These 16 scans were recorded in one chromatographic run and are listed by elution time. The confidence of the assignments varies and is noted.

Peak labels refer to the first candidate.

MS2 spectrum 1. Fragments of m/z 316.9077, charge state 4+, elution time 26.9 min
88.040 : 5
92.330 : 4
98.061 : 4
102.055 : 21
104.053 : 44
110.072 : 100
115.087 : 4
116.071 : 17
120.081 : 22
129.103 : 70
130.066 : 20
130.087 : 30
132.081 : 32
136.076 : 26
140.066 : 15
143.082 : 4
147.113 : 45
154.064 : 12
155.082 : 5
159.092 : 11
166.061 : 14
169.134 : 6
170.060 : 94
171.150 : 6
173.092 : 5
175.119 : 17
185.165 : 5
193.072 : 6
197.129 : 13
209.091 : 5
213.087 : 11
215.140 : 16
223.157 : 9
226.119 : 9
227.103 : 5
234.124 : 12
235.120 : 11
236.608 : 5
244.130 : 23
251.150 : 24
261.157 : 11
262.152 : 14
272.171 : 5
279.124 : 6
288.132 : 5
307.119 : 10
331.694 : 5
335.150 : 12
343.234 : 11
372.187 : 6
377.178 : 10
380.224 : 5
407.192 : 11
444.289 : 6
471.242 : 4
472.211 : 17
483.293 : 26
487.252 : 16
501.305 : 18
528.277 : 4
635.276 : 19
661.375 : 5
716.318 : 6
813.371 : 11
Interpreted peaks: y1 +K at 147.113 | y2 +N at 261.157 | y4 +PE at 487.252 | y4^2+ at 244.130 | y8^2+ at 471.242 | y1-H2O at 129.103 | y1-NH3 at 130.087 | y3-H2O at 372.187 | immonium D at 88.040 | immonium E at 102.055 | immonium H at 110.072 | immonium W at 159.092
Proposed peptide: WHPDKNPENK
ID confidence: 90%
Next best: none found
Mods: none
Matched intensity: 33%

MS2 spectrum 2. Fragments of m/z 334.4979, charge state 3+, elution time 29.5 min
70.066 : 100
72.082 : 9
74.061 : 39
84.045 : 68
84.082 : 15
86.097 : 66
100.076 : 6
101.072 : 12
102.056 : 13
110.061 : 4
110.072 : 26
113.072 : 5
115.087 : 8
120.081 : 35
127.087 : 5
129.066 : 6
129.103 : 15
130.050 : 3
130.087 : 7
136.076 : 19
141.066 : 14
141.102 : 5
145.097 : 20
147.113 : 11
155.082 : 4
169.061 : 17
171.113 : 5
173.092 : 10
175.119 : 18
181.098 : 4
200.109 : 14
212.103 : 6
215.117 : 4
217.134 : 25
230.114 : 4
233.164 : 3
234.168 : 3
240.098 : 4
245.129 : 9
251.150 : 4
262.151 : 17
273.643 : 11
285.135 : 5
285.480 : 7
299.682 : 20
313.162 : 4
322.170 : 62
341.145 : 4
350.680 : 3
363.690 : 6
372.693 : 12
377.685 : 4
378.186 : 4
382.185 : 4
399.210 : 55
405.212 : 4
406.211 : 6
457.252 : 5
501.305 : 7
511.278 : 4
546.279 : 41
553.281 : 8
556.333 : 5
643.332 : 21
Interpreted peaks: y1 +R at 175.119 | y2 +S at 262.151 | y3 +H at 399.210 | y3^2+ at 200.109 | y4 +F at 546.279 | y4^2+ at 273.643 | y5 +P at 643.332 | y5^2+ at 322.170 | y6^2+ +T at 372.693 | y3-NH3 at 382.185 | y5-H2O^2+ at 313.162 | y6-H2O^2+ at 363.690 | b2-H2O at 169.061 | b3-H2O at 240.098 | b4-H2O at 341.145 | a1 at 102.056 | a3 at 230.114 | GA-CO internal at 101.072 | GA internal at 129.066 | AT-CO internal at 145.097 | AT-H2O internal at 155.082 | AT internal at 173.092 | PF-CO internal at 217.134 | PF internal at 245.129 | FH internal at 285.135 | immonium P at 70.066 | immonium T at 74.061 | immonium E-H2O at 84.045 | immonium H at 110.072 | immonium F at 120.081
Proposed peptide: EGATPFHSR
ID confidence: 90%
Next best: none found
Mods: none
Matched intensity: 69%
Taxon: Mus musculus

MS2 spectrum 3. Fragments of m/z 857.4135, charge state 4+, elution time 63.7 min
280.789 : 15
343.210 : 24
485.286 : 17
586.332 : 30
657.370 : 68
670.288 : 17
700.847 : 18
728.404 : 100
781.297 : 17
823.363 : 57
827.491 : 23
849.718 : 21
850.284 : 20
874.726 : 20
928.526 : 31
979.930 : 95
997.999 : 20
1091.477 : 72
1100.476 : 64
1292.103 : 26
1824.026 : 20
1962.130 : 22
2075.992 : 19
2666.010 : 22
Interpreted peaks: y3 +APR at 343.210 | y5 +AA at 485.286 | y6 +T at 586.332 | y7 +A at 657.370 | y8 +A at 728.404 | y10 +TV at 928.526 | b16^2+ at 823.363 | b19^2+ +PSE at 979.930 | b22^2+ +PGS at 1100.476 | b22-H2O^2+ at 1091.477
Proposed peptide: SRPPEQDGSGGDHEPVPSEPGSPTTTVAATAAAPR
ID confidence: 90%
Next best: none found
Mods: none
Matched intensity: 67%
Taxon: Mus musculus

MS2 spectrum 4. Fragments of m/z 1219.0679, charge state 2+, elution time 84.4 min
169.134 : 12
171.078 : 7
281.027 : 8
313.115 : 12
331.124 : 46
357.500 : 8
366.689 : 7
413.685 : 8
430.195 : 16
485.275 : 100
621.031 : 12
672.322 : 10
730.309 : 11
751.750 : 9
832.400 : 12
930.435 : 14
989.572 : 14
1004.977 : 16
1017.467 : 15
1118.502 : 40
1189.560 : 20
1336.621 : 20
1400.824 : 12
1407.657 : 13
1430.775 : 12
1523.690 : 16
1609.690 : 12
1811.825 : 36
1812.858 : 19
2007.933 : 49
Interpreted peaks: y5 at 485.275 | y10 at 930.435 | y11 +S at 1017.467 | y12 +T at 1118.502 | y13 +A at 1189.560 | y14 +F at 1336.621 | y15 +A at 1407.657 | y19 at 1811.825 | y21 +PV at 2007.933 | b4 at 331.124 | b5 +V at 430.195 | b4-H2O at 313.115
Proposed peptide: SAGDVPVTTSDAFATSGGMAEPGSPK
ID confidence: 90%
Next best: none found
Mods: none
Matched intensity: 65%
Taxon: Mus musculus

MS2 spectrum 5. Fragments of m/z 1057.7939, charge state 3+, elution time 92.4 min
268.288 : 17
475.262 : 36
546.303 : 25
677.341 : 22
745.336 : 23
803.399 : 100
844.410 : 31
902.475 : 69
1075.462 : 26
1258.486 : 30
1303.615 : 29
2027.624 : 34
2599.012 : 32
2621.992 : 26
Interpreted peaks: y4 at 475.262 | y5 +A at 546.303 | y7 +QE at 803.399 | y8 +V at 902.475 | b7 at 745.336 | b8 +V at 844.410 | b10 +C(+57.02)A at 1075.462
Proposed peptide: KEAEESAVC(+57.02)AVEDMEC(+57.02)SDTQVQEAAQTR
ID confidence: 90%
Next best: none found
Mods: carbamidomethylation on C9 and carbamidomethylation on C16
Matched intensity: 62%
Taxon: Mus musculus

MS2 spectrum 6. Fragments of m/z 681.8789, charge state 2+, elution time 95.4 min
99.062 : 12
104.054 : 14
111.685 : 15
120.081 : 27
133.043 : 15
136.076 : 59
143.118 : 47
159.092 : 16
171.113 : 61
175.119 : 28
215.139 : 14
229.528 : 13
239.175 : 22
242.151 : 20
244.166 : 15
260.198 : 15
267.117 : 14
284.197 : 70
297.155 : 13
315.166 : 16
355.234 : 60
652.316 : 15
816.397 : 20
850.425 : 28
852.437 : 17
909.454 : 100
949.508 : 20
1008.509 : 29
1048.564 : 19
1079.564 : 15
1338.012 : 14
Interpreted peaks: y2 +PK at 244.166 | y5 +TC(+57.02)F at 652.316 | y7 +SL at 852.437 | y8 +G at 909.454 | y9 +V at 1008.509 | y10 +A at 1079.564 | b2 +AV at 171.113 | b3 +I at 284.197 | b4 +A at 355.234 | a2 at 143.118 | LT internal at 215.139 | AVGS internal at 315.166 | immonium F at 120.081 | immonium C(cam) at 133.043
Proposed peptide: AVIAVGSLTC(+57.02)FPK
ID confidence: 99%
Next best: none found
Mods: carbamidomethylation on C10
Matched intensity: 59%
Taxon: Mus musculus

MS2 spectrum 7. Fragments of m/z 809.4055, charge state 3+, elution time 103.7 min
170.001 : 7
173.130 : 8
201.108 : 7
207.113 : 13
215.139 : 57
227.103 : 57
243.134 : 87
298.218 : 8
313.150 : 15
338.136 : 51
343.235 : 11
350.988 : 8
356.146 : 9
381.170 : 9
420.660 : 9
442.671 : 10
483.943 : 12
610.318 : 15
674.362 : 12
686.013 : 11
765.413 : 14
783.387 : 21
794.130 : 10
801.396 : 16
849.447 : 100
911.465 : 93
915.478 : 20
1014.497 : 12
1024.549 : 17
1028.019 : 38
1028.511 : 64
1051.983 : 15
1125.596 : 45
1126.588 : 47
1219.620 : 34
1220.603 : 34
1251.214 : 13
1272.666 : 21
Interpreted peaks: y3 +PVK at 343.235 | y9 at 911.465 | y10 +L at 1024.549 | y11 +T at 1125.596 | y12 +F at 1272.666 | y16^2+ at 849.447 | y19^2+ +PEM at 1028.019 | b2 +LE at 243.134 | a2 at 215.139 | EP internal at 227.103 | PSQ internal at 313.150 | EEP-H2O internal at 338.136 | EEP internal at 356.146 | y19^2+ isotope at 1028.511
Proposed peptide: LEEPEMPSQLFTLGASEHSPVK
ID confidence: 90%
Next best: none found
Mods: none
Matched intensity: 65%
Taxon: Mus musculus

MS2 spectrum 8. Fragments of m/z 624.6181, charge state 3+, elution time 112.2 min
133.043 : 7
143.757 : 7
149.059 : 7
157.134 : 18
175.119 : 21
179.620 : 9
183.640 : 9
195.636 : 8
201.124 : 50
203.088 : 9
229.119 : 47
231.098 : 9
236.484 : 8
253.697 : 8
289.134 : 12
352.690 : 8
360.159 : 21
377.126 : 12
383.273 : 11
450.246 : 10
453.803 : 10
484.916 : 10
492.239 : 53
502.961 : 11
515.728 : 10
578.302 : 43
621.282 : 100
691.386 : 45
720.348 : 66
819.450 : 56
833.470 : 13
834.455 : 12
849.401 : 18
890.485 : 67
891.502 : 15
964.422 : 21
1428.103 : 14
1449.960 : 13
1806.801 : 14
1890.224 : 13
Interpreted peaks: y1 +R at 175.119 | y3 +WM at 492.239 | y4 +E at 621.282 | y5 +V at 720.348 | y6 +E at 849.401 | y7 +D at 964.422 | y2-NH3 at 289.134 | a2 at 157.134 | immonium C(cam) at 133.043
Proposed peptide: ALC(+57.02)SFVTEDEVEWMR
ID confidence: 90%
Next best: none found
Mods: carbamidomethylation on C3
Matched intensity: 35%
Taxon: Mus musculus

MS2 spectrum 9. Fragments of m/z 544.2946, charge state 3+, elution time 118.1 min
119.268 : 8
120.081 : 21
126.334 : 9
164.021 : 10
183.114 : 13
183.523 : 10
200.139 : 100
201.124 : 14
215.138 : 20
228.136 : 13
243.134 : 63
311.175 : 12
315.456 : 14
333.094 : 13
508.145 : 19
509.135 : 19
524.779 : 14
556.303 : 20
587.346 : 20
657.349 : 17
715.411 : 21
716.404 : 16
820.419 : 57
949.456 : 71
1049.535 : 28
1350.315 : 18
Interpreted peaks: y4 at 556.303 | y5 +T at 657.349 | y6 +Y at 820.419 | y7 +E at 949.456 | b2 +NL at 228.136 | a2 at 200.139 | LE-CO internal at 215.138 | LE internal at 243.134
Proposed peptide: NLLELVEYTHMLR
ID confidence: 90%
Next best: none found
Mods: none
Matched intensity: 56%
Taxon: Mus musculus

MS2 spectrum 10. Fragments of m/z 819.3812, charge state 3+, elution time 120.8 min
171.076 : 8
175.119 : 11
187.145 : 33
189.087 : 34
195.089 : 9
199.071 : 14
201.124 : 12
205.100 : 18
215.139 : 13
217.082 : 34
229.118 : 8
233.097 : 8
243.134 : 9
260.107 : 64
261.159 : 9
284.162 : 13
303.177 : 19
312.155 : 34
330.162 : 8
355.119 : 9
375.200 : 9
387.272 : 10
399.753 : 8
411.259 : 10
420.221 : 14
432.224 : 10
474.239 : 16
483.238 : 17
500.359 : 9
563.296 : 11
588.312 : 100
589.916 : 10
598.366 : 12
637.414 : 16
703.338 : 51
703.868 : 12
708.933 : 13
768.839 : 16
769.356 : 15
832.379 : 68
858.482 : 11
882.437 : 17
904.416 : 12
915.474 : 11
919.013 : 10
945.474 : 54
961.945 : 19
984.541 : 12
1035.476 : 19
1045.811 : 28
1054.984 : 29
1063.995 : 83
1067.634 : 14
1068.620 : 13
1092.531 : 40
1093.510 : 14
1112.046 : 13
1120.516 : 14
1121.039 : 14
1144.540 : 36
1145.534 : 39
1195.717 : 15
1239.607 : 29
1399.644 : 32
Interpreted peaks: y1 +R at 175.119 | y2 +Q at 303.177 | y3 +E at 432.224 | y5 +GV at 588.312 | y6 +D at 703.338 | y7 +E at 832.379 | y8 +L at 945.474 | y9 +F at 1092.531 | y10 +F at 1239.607 | y11 +C(+57.02) at 1399.644 | y12^2+ +H at 768.839 | y15^2+ +TLG at 904.416 | y16^2+ +D at 961.945 | y17^2+ +F at 1035.476 | y18^2+ +G at 1063.995 | y19^2+ +I at 1120.516 | b2 +DT at 217.082 | b3 +I at 330.162 | y18-H2O^2+ at 1054.984 | b2-H2O at 199.071 | b3-H2O at 312.155 | a2 at 189.087 | TI-CO internal at 187.145 | GH internal at 195.089 | VE-CO internal at 201.124 | GF internal at 205.100 | TI internal at 215.139 | VE internal at 229.118 | LE internal at 243.134 | FL internal at 261.159 | GHC(+57.02) internal at 355.119
Proposed peptide: DTIGFDTLGHC(+57.02)FFLEDGVEQR
ID confidence: 99%
Next best: none found
Mods: carbamidomethylation on C11
Matched intensity: 62%
Taxon: Mus musculus

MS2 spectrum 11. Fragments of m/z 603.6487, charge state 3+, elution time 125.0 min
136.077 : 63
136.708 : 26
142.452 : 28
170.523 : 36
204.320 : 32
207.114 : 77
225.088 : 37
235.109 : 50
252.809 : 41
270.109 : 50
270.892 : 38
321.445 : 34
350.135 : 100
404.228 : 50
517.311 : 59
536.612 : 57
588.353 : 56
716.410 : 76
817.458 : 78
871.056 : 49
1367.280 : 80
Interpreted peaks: y3 +TQR at 404.228 | y4 +L at 517.311 | y5 +A at 588.353 | y6 +Q at 716.410 | y7 +T at 817.458 | b2 +AY at 235.109 | b3 +D at 350.135 | a2 at 207.114 | PGD internal at 270.109 | immonium Y at 136.077
Proposed peptide: AYDLPGDFLTQALTQR
ID confidence: 90%
Next best: none found
Mods: none
Matched intensity: 59%
Taxon: Mus musculus

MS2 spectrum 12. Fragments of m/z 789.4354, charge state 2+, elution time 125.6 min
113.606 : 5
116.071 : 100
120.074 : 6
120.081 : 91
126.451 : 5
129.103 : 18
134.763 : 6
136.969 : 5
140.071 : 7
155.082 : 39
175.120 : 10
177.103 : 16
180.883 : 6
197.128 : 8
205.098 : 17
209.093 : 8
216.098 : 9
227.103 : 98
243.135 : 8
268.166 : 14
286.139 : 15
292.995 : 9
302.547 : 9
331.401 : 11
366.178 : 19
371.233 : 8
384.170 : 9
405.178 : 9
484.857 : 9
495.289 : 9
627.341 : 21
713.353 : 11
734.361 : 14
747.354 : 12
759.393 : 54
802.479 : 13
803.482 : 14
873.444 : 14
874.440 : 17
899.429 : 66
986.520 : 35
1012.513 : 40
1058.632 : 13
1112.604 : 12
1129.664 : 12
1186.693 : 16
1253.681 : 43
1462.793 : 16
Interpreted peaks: y1 +P at 116.071 | b3 +LKE at 371.233 | b9 at 1058.632 | b10 +A at 1129.664 | b11 +G at 1186.693 | b13 +FE at 1462.793 | y2-H2O at 227.103 | AGFE internal at 405.178 | immonium F at 120.081
Proposed peptide: LKEIVTNFLAGFEP
ID confidence: 90%
Next best: none found
Mods: none
Matched intensity: 36%
Taxon: Mus musculus
Likely co-fragmented peptide: IDHLSFGELVPGIINPLDGTEK, charge 3, m/z 788.76; its peaks: b3 at 366.178 | y7 at 759.393 | b8 at 899.429 | y9 at 986.520 | b9 at 1012.513 | y12 at 1253.681

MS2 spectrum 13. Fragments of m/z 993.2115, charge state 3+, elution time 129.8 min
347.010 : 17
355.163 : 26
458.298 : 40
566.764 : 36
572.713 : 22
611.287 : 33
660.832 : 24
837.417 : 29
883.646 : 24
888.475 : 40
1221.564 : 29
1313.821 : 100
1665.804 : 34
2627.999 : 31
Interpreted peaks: y4 at 458.298 | y12 at 1313.821 | b8 at 837.417 | b12 at 1221.564 | b12^2+ at 611.287 | b13^2+ +V at 660.832 | b4-H2O at 355.163 | b11-H2O^2+ at 566.764
Proposed peptide: (+42.01)-SAATIVHDPSEAVALC(+57.02)PALGLYLKPITK
ID confidence: 60%
Next best: none found

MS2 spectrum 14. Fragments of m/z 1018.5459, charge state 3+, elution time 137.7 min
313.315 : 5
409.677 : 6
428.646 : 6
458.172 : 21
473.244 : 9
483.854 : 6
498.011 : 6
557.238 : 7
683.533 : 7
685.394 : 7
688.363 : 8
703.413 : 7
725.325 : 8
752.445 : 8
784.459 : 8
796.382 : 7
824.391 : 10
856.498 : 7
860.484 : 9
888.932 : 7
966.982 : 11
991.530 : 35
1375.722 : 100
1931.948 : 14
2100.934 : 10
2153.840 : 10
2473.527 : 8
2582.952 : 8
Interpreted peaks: y8 at 860.484 | y9 +M at 991.530 | y13 at 1375.722 | y13^2+ at 688.363 | y18 at 1931.948 | b4 at 473.244 | b6 +VL at 685.394 | b7 +V at 784.459 | PAC(+57.02)E internal at 458.172 | PAC(+57.02)EV internal at 557.238
Proposed peptide: VMLEVLVAPAVPAC(+57.02)EVPTSVMTGSVVELR
ID confidence: 90%
Next best: none found
Mods: carbamidomethylation on C14
Matched intensity: 61%
Taxon: Mus musculus

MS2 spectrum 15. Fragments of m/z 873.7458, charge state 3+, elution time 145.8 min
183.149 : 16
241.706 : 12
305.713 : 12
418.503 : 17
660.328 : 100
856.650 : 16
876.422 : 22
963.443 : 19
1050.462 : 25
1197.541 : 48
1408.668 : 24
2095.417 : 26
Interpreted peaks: y6 at 660.328 | y8 +SE at 876.422 | y9 +S at 963.443 | y10 +S at 1050.462 | y11 +F at 1197.541
Proposed peptide: MAEFFSWALEPIFSSSEPTSEAR
ID confidence: 60%
Next best: none found

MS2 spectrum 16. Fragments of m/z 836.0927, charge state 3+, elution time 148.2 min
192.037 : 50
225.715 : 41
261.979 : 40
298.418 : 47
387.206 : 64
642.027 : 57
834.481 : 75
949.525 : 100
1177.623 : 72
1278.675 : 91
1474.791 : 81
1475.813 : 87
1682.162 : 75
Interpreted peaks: y7 at 834.481 | y10 +DLD at 1177.623 | y11 +T at 1278.675 | y13 +PV at 1474.791 | b3 +C(+57.02)LI at 387.206
Proposed peptide: C(+57.02)LIAEVWC(+57.02)PVTDLDSIQFALR
ID confidence: 90%
Next best: none found
Mods: carbamidomethylation on C1 and carbamidomethylation on C8
Matched intensity: 43%
Taxon: Mus musculus

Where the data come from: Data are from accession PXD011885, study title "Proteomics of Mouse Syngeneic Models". The sample is from Mus musculus. Lysis in 100 mM sodium carbonate; 20,000 g pellet as membrane fraction solubilised in RIPA; FASP digestion with trypsin/LysC; nano-LC C18 EASY-Spray column on Q Exactive, label-free (LFQ). Sample details: strain: F9; tumor type: teratocarcinoma; extract: membrane-enriched fraction. Proteins were subjected to digestion with trypsin. Tandem mass spectra were obtained on Q Exactive by means of HCD fragmentation.